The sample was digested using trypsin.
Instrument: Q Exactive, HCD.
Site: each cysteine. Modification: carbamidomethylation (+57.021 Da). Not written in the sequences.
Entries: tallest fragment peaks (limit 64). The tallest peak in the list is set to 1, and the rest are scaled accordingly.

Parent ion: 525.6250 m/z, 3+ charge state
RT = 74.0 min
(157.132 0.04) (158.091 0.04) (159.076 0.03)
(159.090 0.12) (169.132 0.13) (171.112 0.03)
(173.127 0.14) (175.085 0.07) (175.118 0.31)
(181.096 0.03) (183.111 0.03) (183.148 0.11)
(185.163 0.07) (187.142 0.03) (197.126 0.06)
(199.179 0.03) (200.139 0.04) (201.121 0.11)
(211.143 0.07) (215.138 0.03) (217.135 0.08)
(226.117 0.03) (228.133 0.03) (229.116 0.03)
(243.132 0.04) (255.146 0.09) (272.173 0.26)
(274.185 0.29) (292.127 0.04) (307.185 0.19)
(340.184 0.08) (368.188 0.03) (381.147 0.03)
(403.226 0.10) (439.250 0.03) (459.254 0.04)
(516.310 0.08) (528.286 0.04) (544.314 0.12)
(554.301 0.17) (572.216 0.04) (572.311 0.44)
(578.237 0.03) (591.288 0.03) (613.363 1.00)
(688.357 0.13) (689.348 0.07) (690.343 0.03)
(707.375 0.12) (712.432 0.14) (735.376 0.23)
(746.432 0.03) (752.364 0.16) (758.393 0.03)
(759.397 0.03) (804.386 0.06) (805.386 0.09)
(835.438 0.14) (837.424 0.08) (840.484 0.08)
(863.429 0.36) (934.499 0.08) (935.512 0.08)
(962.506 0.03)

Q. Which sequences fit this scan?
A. RIGGSTYQVPLEVR [99%]

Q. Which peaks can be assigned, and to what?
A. 158.091 = y1-NH3, 169.132 = int VP-CO, 171.112 = int IG, 175.118 = y1, 183.148 = int PL-CO, 197.126 = int VP, 200.139 = int QV-CO, 201.121 = int EV-CO, 211.143 = int PL, 215.138 = int LE-CO, 228.133 = int QV, 229.116 = int EV, 243.132 = int LE, 274.185 = y2, 292.127 = int YQ, 307.185 = y5²⁺, 340.184 = int PLE, 368.188 = b7²⁺, 403.226 = y3, 439.250 = int VPLE, 516.310 = y4, 544.314 = a6, 554.301 = b6-H2O, 572.311 = b6, 613.363 = y5, 707.375 = a7, 712.432 = y6, 735.376 = b7, 835.438 = a8, 840.484 = y7, 863.429 = b8, 934.499 = a9, 962.506 = b9

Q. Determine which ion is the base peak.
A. m/z 613.363: y5, the last 5 residues (PLEVR), charge 1+.

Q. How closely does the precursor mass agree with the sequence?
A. Calculated m/z 525.6265 implies an error of -2.8 ppm.

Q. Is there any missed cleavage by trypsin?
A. The enzyme failed to cut after R1, giving a count of 1.

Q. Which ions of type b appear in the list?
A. b6, b7, b8 and b9.